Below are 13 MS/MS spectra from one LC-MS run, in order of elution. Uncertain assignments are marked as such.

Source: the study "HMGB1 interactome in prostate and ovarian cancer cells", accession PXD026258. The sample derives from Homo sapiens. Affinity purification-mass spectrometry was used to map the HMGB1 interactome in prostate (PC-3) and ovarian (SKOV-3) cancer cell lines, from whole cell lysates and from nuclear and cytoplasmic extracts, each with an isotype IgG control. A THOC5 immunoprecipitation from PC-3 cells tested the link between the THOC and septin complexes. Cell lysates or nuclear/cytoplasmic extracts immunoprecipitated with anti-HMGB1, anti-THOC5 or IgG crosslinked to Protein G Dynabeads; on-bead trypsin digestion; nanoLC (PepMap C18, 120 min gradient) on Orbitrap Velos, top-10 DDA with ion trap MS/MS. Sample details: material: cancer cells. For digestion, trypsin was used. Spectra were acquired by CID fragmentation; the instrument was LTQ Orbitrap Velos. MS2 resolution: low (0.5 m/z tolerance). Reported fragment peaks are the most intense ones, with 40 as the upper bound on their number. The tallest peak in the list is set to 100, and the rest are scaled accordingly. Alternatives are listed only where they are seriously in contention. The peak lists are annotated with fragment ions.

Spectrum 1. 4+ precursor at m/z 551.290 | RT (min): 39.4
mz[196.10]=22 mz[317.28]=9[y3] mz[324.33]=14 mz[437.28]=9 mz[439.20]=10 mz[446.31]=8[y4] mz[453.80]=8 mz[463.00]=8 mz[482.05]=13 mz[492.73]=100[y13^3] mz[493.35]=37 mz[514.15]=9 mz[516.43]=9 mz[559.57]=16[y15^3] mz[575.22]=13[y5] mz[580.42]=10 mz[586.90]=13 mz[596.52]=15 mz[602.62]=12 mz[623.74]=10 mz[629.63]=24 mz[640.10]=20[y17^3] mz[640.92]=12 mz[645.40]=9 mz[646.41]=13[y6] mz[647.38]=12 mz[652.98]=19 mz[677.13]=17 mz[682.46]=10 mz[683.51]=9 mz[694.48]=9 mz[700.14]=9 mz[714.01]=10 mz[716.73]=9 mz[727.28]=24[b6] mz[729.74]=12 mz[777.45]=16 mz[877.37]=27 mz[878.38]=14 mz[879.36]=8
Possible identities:
* QRLEAEAGRFRELAEEAAR 95%
Theoretical neutral mass: 2201.1301 Da; Explained intensity: 32%; Cleavages seen: 7 of 18; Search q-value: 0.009

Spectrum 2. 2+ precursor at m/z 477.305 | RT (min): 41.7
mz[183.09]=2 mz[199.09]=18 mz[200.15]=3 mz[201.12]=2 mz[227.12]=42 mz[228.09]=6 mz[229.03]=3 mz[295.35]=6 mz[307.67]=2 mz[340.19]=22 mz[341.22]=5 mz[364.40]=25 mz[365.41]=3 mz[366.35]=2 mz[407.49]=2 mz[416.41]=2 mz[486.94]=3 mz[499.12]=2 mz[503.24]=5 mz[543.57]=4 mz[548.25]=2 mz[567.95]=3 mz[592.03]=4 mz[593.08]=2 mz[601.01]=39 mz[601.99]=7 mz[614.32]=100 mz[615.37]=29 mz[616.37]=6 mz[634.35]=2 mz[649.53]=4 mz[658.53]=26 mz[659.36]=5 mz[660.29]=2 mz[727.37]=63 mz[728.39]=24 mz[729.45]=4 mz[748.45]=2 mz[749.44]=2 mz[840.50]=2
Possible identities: no confident match

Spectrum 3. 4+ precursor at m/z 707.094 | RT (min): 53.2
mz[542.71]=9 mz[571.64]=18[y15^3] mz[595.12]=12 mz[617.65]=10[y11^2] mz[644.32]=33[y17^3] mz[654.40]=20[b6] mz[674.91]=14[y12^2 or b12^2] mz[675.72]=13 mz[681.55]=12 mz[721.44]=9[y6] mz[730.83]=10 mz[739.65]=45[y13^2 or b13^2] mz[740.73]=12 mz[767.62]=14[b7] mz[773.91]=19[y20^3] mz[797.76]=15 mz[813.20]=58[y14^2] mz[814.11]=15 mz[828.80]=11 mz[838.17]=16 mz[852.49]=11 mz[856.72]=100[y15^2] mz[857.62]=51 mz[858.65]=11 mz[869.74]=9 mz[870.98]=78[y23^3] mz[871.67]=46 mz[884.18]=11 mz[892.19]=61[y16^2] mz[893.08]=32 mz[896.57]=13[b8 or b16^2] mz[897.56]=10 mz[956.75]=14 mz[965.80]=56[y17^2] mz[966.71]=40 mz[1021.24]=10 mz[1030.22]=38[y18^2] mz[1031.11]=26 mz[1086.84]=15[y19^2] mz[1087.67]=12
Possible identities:
* SKGYAFIEFASFEDAKEALNSCNKR 90%

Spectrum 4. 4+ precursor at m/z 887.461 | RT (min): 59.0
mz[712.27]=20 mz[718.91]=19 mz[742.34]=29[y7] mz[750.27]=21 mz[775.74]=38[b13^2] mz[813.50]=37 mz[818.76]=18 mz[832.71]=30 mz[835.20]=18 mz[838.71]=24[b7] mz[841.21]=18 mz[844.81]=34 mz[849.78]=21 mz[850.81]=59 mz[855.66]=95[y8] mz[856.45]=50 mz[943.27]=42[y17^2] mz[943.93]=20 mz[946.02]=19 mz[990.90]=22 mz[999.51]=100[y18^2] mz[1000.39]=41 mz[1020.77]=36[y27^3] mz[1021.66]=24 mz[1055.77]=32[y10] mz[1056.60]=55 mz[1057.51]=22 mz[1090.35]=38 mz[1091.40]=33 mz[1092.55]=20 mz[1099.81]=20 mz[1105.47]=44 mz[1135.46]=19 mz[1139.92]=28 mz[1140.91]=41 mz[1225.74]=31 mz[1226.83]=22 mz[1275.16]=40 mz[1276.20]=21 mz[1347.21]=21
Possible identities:
* KFLVHNVKELEVLLMCNKSYCAEIAHNVSSK 90%

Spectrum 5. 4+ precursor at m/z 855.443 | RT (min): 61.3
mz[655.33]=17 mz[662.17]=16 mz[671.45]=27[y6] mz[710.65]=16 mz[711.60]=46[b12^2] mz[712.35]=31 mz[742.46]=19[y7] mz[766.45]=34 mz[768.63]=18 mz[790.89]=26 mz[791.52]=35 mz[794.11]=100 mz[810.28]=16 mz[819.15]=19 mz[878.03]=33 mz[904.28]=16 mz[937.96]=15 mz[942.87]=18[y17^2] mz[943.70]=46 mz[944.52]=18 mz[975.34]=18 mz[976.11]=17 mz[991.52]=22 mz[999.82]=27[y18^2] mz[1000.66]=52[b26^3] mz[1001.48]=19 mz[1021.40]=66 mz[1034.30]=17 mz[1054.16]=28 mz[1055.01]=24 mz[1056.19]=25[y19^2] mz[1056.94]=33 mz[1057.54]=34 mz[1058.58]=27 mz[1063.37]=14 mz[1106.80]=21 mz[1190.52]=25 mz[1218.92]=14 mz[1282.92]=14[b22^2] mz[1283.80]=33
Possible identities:
* FLVHNVKELEVLLMCNKSYCAEIAHNVSSK 90%

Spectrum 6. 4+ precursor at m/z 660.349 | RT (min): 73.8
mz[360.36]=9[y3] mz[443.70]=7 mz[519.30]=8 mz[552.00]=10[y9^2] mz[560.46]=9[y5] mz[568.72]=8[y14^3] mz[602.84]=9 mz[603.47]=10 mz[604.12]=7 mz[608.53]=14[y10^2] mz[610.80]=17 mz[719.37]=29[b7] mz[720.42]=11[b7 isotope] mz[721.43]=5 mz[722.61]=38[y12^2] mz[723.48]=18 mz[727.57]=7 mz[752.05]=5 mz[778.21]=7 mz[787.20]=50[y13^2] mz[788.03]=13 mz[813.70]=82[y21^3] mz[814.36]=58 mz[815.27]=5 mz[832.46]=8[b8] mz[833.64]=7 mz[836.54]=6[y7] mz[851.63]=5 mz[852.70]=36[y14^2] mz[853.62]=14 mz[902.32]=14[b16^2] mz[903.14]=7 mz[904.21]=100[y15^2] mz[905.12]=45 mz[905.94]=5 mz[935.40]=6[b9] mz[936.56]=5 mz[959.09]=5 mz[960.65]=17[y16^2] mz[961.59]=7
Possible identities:
* SLGKYGIICMEDLIHEIYTVGKR 90%

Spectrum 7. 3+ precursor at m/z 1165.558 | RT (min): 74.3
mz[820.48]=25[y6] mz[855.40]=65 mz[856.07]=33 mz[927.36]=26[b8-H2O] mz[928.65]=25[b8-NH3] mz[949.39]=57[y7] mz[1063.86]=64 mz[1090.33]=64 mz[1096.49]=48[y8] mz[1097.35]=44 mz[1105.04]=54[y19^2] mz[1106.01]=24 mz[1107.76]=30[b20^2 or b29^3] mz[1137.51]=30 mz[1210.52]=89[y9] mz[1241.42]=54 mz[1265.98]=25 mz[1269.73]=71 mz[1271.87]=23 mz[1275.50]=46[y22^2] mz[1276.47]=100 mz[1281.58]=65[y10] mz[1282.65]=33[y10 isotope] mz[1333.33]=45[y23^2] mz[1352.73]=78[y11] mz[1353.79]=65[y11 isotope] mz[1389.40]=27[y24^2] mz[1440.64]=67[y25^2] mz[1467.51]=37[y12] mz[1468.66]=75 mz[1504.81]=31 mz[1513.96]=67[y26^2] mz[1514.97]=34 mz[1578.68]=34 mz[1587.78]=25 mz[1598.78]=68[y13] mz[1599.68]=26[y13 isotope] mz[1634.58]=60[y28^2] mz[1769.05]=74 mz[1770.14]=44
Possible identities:
* QVLKFTLDCTHPVEDGIMDAANFEQFLQER 90%

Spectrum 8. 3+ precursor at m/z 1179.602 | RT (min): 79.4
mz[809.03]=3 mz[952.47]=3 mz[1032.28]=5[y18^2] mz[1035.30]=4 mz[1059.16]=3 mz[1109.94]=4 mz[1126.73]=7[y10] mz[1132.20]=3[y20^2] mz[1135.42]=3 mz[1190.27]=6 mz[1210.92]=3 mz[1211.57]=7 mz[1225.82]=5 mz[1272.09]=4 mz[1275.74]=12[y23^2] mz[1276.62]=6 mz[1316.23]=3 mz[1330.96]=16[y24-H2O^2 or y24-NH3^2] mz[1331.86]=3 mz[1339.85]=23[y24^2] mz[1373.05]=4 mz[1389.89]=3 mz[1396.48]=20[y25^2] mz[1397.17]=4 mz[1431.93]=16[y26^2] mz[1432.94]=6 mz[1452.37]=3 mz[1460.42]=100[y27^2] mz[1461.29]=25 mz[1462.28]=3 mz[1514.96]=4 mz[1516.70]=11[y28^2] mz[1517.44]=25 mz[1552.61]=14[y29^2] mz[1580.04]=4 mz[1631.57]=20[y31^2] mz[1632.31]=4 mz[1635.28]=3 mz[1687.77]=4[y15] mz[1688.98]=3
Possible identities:
* FQSAAIGALQEASEAYLVGLFEDTNLCAIHAKR 90%

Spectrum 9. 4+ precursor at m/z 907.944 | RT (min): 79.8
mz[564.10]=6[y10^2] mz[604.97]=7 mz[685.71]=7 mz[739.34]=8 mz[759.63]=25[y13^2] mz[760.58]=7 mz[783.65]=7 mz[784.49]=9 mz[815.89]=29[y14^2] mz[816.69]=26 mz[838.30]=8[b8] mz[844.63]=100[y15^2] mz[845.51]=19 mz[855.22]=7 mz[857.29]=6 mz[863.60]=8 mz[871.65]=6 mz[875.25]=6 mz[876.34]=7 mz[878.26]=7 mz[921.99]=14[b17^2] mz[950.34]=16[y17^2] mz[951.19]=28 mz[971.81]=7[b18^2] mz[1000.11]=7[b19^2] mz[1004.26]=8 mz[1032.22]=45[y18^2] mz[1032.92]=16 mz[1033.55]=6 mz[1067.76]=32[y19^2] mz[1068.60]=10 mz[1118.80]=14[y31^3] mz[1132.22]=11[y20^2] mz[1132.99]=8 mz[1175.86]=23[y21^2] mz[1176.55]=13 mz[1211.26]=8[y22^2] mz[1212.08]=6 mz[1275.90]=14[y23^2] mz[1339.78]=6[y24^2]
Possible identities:
* FQSSAVM[+15.9949]ALQEASEAYLVGLFEDTNLCAIHAKR 90%

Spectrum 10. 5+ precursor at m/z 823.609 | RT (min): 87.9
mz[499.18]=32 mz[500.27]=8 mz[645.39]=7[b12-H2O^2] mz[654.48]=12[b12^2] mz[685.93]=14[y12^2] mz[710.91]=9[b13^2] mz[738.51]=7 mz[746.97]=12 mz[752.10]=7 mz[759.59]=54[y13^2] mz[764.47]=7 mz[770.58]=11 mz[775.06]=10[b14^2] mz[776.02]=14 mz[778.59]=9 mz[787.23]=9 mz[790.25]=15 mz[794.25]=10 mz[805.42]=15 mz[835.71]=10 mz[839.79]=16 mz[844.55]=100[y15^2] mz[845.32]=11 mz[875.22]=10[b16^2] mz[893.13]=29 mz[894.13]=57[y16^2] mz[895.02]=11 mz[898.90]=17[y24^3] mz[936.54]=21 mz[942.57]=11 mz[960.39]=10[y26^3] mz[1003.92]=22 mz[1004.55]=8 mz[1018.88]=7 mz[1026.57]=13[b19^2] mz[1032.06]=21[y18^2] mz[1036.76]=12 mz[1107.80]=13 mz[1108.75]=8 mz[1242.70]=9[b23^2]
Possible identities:
* TDLRFQSSAVMALQEACEAYLVGLFEDTNLCAIHAKR 90%

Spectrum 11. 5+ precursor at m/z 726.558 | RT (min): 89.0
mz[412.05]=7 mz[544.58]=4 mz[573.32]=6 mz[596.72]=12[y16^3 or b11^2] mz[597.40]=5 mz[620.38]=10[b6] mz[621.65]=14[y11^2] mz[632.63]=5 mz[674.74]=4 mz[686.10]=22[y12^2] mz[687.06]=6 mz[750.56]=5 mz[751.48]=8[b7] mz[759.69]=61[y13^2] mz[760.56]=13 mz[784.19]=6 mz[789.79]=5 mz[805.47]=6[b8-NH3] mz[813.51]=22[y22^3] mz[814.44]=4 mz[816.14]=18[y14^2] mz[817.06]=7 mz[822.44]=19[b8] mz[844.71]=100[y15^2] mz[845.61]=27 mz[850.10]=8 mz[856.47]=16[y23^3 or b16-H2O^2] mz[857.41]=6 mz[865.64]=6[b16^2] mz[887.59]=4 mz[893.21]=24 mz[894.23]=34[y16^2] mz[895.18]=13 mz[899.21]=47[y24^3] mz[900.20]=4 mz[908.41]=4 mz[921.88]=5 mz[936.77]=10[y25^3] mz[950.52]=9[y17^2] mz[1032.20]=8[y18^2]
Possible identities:
* FQSSAVMALQEACEAYLVGLFEDTNLCAIHAKR 90%

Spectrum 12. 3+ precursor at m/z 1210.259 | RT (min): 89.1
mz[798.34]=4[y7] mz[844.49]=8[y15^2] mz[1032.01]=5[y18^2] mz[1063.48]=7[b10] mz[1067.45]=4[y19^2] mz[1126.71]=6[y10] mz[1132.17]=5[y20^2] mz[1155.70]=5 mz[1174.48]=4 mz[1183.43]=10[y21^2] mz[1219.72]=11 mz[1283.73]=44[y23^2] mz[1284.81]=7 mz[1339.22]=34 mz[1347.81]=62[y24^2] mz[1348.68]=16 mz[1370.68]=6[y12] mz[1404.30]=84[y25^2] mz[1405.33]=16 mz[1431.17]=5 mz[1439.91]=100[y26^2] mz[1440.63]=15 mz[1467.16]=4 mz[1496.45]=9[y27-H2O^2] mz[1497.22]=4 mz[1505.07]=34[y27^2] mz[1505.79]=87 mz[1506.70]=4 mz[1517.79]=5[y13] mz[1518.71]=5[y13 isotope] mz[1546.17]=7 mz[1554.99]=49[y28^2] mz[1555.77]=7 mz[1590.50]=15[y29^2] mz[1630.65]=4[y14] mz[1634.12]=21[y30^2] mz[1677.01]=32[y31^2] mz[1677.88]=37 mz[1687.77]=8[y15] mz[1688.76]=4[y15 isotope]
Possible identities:
* FQSSAVMALQEACEAYLVGLFEDTNLCAIHAKR 90%

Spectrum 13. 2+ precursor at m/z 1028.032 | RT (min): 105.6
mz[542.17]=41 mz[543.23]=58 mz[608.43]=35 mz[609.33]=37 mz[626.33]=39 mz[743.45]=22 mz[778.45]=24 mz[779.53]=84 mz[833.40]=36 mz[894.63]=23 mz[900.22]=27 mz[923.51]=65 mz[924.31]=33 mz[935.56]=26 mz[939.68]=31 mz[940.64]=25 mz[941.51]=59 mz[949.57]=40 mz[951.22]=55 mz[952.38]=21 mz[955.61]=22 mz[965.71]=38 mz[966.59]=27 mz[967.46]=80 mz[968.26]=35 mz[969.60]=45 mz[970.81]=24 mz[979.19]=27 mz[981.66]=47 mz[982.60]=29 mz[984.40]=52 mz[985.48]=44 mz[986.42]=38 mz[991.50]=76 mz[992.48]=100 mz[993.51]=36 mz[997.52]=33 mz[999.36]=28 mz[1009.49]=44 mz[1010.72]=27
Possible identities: no reliable match